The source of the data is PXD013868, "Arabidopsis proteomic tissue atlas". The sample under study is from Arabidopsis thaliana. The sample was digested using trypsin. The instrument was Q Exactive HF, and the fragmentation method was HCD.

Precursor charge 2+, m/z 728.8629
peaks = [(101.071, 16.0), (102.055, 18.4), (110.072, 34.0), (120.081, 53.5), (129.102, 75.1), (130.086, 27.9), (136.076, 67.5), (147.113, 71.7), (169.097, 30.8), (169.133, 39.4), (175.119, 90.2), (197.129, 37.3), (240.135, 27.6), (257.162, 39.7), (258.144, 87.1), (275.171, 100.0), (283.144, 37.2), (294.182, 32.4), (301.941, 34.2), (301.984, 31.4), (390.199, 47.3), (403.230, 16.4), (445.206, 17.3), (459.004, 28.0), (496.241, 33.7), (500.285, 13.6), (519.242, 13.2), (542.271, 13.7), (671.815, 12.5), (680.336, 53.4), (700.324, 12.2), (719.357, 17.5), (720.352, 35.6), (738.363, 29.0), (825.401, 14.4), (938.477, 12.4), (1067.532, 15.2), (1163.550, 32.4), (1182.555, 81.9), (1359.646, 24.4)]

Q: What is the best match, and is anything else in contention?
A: PPVSDLESIEDQK
Match confidence: confident

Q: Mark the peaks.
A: 275.171: y2+ | 258.144: y2-NH3+ | 1182.555: b11+ | 129.102: y1-H2O+ | 147.113: y1+ | 680.336: y12++ | 390.199: y3+ | 257.162: y2-H2O+ | 169.133: PV-CO internal | 197.129: PV internal | 720.352: p-NH3++ | 496.241: b5+ | 294.182: b3+ | 1163.550: y10+ | 738.363: b7+ | 130.086: y1-NH3+ | 1359.646: y12+ | 102.055: immonium E | 719.357: y6+ | 101.071: immonium Q | 1067.532: b10+ | 825.401: b8+ | 519.242: y4+ | 671.815: y12-NH3++ | 938.477: b9+

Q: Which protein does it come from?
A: (thale cress) hypothetical protein (AT9943_LOCUS10765, A0A7G2EHR6), residues 3 to 15 (not unique: other genes encoding it, 2).

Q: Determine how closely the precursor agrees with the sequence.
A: theoretical_mz=728.8619; error=+1.3 ppm.